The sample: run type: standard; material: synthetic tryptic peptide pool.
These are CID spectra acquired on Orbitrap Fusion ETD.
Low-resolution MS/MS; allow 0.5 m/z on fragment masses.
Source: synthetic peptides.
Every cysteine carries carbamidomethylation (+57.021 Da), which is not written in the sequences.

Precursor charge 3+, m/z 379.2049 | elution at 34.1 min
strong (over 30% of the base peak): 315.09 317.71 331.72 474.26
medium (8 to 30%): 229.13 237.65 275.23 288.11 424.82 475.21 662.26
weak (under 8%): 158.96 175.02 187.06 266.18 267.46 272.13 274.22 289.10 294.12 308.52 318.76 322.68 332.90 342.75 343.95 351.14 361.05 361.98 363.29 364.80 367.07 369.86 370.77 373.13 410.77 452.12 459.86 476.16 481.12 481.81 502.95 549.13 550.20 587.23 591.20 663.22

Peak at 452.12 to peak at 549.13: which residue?
Observed difference: 97.01. Matching residue: proline (P). Residue mass: 97.05.

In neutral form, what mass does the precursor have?
Neutral mass: 1134.593 Da; formula: (m/z − 1.00728) × 3.

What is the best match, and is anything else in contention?
DAHAGPIWLR (0.99)

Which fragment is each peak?
175.02  y1
237.65  y3^2
275.23  b6^2
288.11  y2
322.68  b7-18^2
331.72  b7^2
342.75  y5^2
424.82  b8^2
452.12  b5
474.26  y3
549.13  b6
550.20  b6 iso1
587.23  y4
662.26  b7
663.22  b7 iso1

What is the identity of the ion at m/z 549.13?
The ion at m/z 549.13 is b6, corresponding to the first 6 residues (DAHAGP), charge 1+.

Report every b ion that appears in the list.
b5, b6, b7 and b8.

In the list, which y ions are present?
y1, y2, y3, y4 and y5.